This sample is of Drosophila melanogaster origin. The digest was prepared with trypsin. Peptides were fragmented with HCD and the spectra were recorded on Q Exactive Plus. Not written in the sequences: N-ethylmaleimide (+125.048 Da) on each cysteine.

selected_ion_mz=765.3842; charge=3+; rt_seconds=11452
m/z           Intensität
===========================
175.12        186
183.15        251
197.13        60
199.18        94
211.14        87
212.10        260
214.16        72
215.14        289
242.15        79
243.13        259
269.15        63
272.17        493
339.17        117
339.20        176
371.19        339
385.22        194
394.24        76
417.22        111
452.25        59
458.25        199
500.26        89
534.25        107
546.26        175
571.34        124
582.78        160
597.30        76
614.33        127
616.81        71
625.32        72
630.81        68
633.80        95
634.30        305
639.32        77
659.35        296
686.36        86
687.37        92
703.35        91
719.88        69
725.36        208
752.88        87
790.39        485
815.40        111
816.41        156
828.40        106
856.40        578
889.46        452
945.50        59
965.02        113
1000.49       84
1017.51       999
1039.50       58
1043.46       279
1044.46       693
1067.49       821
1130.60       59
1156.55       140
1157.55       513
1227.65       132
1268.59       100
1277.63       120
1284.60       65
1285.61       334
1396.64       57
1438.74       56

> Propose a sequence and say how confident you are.
RLDPDQMPNPIQVMIENQR, 99%

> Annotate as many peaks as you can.
175.12: y1
183.15: int PI-CO
211.14: int PI
212.10: int PN
214.16: int IQ-CO
242.15: int IQ
339.20: int PIQ
385.22: b3
417.22: y3
500.26: y8-H2O^2
534.25: b9^2
546.26: y4
582.78: b10^2
597.30: b5
614.33: y10^2
630.81: b11-NH3^2
639.32: b11^2
659.35: y5
703.35: b12^2
719.88: y12^2
725.36: b6
752.88: b13^2
790.39: y6
828.40: a7
856.40: b7
889.46: y7
1000.49: y8-NH3
1017.51: y8
1039.50: a9
1067.49: b9
1130.60: y9
1227.65: y10
1277.63: b11
1438.74: y12
Probable co-eluting peptide: LEQLCEDLWPR (2+, m/z 763.87): b2 243.13, y2 272.17, b3 371.19, y3 458.25, y4 571.34, y5 686.36, y6 815.40, y7 1043.46, y8 1156.55, y9 1284.60